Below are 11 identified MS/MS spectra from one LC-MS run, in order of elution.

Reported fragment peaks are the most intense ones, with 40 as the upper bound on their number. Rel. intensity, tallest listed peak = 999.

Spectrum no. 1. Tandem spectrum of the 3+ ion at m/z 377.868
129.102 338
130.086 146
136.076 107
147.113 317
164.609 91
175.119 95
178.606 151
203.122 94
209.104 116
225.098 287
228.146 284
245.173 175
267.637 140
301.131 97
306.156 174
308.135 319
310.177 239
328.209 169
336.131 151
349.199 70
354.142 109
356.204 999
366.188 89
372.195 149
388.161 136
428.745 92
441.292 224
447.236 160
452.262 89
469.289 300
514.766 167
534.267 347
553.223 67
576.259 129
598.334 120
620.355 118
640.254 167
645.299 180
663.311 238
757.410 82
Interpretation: RAQLESHYK, 99%
Modified residues: none; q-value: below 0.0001; Order not fixed by the main ion series: R1-A2
Marked peaks: y1-H2O at 129.102, y1-NH3 at 130.086, imm. Y at 136.076, y1 at 147.113, b3(2+) at 178.606, internal-SH at 225.098, b2 at 228.146, y4(2+) at 267.637, internal-HY at 301.131, y2 at 310.177, a3 at 328.209, internal-ESH-H2O at 336.131, internal-ESH at 354.142, b3 at 356.204, prec-NH3(3+) at 372.195, internal-SHY at 388.161, a4 at 441.292, y3 at 447.236, b4-NH3 at 452.262, b4 at 469.289, y4 at 534.267, b5 at 598.334, y5-H2O at 645.299, y5 at 663.311

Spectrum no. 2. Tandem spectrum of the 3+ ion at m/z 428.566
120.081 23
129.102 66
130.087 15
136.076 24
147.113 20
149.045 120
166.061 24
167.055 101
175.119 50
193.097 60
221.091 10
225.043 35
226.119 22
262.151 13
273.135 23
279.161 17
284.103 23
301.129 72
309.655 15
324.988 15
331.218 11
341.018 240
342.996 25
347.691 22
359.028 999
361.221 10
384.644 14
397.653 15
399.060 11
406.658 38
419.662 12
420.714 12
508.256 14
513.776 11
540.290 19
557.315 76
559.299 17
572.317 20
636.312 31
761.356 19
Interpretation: KEPNKQWTPR, 90%
Modified residues: none; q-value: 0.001; Order not fixed by the main ion series: K1-E2, P3-Q6, W7-P9
Marked peaks: y1 at 175.119, b4-H2O(2+) at 226.119, y8(2+) at 513.776, y4 at 559.299

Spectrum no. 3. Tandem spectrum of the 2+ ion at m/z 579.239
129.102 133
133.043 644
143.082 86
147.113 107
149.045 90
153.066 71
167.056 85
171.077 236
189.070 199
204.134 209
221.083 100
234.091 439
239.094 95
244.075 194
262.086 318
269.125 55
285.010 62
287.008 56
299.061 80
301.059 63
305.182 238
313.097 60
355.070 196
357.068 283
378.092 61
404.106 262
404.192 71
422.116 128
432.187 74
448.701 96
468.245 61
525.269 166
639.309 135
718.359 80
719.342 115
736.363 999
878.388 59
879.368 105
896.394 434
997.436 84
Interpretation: C[Carbamidomethyl]TC[Carbamidomethyl]PNGYTGK, 99%
Modified residues: carbamidomethylation on C1 and carbamidomethylation on C3; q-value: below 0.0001; Order not fixed by the main ion series: none
Marked peaks: y1-H2O at 129.102, a1 at 133.043, y1 at 147.113, y2 at 204.134, a2 at 234.091, b2-H2O at 244.075, b2 at 262.086, internal-PNG at 269.125, y3 at 305.182, b3-H2O at 404.106, b3 at 422.116, internal-PNGY at 432.187, y8(2+) at 448.701, y4 at 468.245, y5 at 525.269, y6 at 639.309, y7-H2O at 718.359, y7-NH3 at 719.342, y7 at 736.363, y8-H2O at 878.388, y8-NH3 at 879.368, y8 at 896.394, y9 at 997.436

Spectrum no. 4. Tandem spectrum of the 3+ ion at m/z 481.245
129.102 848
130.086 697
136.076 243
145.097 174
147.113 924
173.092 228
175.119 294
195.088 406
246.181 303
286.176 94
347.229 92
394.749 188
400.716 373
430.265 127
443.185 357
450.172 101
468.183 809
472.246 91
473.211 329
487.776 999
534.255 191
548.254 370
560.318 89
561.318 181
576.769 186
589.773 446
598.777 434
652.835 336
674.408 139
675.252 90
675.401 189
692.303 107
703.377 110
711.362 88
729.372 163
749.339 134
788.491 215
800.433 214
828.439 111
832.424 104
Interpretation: HGGTDTRC[Carbamidomethyl]PLTVK, 99%
Modified residues: carbamidomethylation on C8; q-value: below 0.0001; Order not fixed by the main ion series: G3-D5, T6-C8, P9-L10
Marked peaks: y1-H2O at 129.102, y1-NH3 at 130.086, y1 at 147.113, b2 at 195.088, y2 at 246.181, y3 at 347.229, b8(2+) at 443.185, b5-H2O at 450.172, b5 at 468.183, y8(2+) at 487.776, b10(2+) at 548.254, b11-H2O(2+) at 589.773, b11(2+) at 598.777, y12(2+) at 652.835

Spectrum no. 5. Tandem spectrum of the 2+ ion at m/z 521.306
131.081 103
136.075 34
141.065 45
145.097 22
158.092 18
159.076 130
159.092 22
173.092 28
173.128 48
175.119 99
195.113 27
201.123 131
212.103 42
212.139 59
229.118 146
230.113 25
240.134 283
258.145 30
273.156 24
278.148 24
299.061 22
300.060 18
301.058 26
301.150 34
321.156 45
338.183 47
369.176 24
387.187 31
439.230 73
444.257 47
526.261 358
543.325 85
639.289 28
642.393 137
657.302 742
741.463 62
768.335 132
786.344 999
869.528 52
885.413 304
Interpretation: ATGAVVVTPAR, 90%
Modified residues: none; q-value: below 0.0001; Order not fixed by the main ion series: A1-T2, T8-A10
Marked peaks: a2 at 145.097, y1-NH3 at 158.092, b2 at 173.092, y1 at 175.119, b3-H2O at 212.103, b3 at 230.113, a4 at 273.156, b4 at 301.150, y4 at 444.257, y5 at 543.325, y6 at 642.393, y7 at 741.463, y9 at 869.528
Probable second peptide in the scan: GTVEMSTYR/2 at m/z 522.24, with b2 at 159.076, b3 at 258.145, y2 at 338.183, b4 at 387.187, y3 at 439.230, y4 at 526.261, y5 at 657.302, y6 at 786.344, y7 at 885.413

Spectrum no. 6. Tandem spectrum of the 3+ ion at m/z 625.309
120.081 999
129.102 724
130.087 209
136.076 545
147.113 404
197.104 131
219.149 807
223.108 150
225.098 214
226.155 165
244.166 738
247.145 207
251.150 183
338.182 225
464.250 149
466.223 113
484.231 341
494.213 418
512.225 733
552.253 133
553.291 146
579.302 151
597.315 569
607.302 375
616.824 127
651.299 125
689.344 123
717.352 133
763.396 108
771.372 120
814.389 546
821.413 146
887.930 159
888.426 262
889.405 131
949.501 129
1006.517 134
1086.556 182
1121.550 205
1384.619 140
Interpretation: VFSYYQHKLEDGYPK, 99%
Modified residues: none; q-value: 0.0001; Order not fixed by the main ion series: S3-Y4, Y5-Q6, L9-D11, G12-Y13
Marked peaks: imm. F at 120.081, y1-H2O at 129.102, y1-NH3 at 130.087, imm. Y at 136.076, y1 at 147.113, a2 at 219.149, y2-H2O at 226.155, y2 at 244.166, b2 at 247.145, y4 at 464.250, y11(2+) at 689.344, y13(2+) at 814.389, y7 at 821.413, y14(2+) at 887.930, y14(2+) iso1 at 888.426, y8 at 949.501, y9 at 1086.556

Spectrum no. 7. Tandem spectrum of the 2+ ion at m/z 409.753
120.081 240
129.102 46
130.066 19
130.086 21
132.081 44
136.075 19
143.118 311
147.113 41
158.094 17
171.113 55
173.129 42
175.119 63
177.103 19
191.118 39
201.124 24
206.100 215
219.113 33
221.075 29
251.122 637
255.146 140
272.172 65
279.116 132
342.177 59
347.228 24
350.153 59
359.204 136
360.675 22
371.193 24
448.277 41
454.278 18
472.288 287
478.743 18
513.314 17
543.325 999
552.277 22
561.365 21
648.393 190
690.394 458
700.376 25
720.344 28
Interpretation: GISLTSLK, 90%
Modified residues: none; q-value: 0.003; Order not fixed by the main ion series: G1-I2, S6-L7
Marked peaks: y1-H2O at 129.102, y1-NH3 at 130.086, a2 at 143.118, y1 at 147.113, b2 at 171.113, y3 at 347.228, y4 at 448.277, y5 at 561.365, y6 at 648.393

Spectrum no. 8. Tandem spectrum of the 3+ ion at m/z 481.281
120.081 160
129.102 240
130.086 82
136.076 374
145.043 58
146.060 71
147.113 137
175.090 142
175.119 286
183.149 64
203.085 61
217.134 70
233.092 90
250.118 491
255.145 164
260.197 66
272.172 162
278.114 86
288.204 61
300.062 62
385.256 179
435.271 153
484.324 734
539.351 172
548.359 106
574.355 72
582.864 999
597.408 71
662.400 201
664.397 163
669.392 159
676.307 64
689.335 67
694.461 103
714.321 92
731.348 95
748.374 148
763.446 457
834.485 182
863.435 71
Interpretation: NYSLRNPLVIPR, 99%
Modified residues: none; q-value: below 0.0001; Order not fixed by the main ion series: L4-N6
Marked peaks: imm. Y at 136.076, y1 at 175.119, a2 at 250.118, y2-NH3 at 255.145, y2 at 272.172, b2 at 278.114, y3 at 385.256, y4 at 484.324, y9(2+) at 539.351, y10-NH3(2+) at 574.355, y10(2+) at 582.864, y5 at 597.408, y11(2+) at 664.397, y6 at 694.461, b6-NH3 at 731.348, b6 at 748.374

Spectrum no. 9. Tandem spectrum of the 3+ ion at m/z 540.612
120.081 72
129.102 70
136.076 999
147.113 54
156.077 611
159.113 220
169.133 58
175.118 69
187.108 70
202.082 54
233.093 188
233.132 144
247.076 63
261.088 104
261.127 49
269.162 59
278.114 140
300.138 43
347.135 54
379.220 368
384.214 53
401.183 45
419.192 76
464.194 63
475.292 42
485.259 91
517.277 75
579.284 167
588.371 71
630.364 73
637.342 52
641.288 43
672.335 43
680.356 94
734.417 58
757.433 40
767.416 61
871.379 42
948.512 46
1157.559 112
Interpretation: M[Oxidation]LSGFVPDPESLRR, 90%
Modified residues: oxidation on M1; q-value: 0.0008; Order not fixed by the main ion series: M1-L2, S3-V6, P7-D8, P9-R13
Marked peaks: imm. F at 120.081, y1 at 175.118, a2 at 233.132, b2 at 261.127, y6(2+) at 379.220, y8(2+) at 485.259, y12(2+) at 680.356, y6 at 757.433

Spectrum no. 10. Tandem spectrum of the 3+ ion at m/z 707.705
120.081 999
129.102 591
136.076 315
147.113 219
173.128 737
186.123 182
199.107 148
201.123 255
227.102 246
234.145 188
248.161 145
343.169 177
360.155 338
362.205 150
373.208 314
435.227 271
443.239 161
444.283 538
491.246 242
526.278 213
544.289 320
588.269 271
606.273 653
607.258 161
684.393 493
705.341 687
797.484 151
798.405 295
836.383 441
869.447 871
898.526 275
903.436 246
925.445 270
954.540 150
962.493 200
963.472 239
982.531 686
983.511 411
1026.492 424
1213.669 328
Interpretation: RQDTSPLALITGM[Oxidation]NYPLSK, 99%
Modified residues: oxidation on M13; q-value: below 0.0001; Order not fixed by the main ion series: R1-S5, G12-Y15, P16-L17
Marked peaks: y1-H2O at 129.102, imm. Y at 136.076, y1 at 147.113, y2 at 234.145, b6(2+) at 343.169, b8(2+) at 435.227, y4 at 444.283, b5 at 588.269, b7 at 798.405, b8 at 869.447, y8 at 925.445, a9 at 954.540, y9-CH4SO at 962.493, b9 at 982.531, y9 at 1026.492
Probable second peptide in the scan: SISDLTLPTLPEK/2 at m/z 707.40, with b2 at 201.123, y3 at 373.208, y6 at 684.393, y8 at 898.526, y11 at 1213.669

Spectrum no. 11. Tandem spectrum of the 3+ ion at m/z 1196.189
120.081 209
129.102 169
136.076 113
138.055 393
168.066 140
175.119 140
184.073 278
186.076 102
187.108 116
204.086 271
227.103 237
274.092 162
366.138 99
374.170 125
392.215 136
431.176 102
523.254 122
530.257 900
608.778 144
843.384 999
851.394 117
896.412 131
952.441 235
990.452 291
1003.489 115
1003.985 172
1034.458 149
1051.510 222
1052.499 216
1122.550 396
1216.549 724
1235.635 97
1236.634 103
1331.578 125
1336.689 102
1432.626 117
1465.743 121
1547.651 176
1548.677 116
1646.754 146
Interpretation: DVSEFMETLLNDC[Carbamidomethyl]SGEIVDTDPEFPTDPEER, 90%
Modified residues: carbamidomethylation on C13; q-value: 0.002; Order not fixed by the main ion series: D1-E4, F5-V18, P22-E23, P25-D27, P28-E30
Marked peaks: imm. F at 120.081, y1 at 175.119, a2 at 187.108, internal-PE at 227.103, internal-PEF at 374.170, b4 at 431.176, y4 at 530.257, y10(2+) at 608.778, y7 at 843.384, y8 at 990.452, b9-H2O at 1034.458, y10 at 1216.549, y11 at 1331.578, y12 at 1432.626, y13 at 1547.651

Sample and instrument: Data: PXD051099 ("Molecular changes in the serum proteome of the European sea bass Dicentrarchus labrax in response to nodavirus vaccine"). The sample was taken from Dicentrarchus labrax. The digestion used trypsin. The measurements were made on Orbitrap Exploris 480.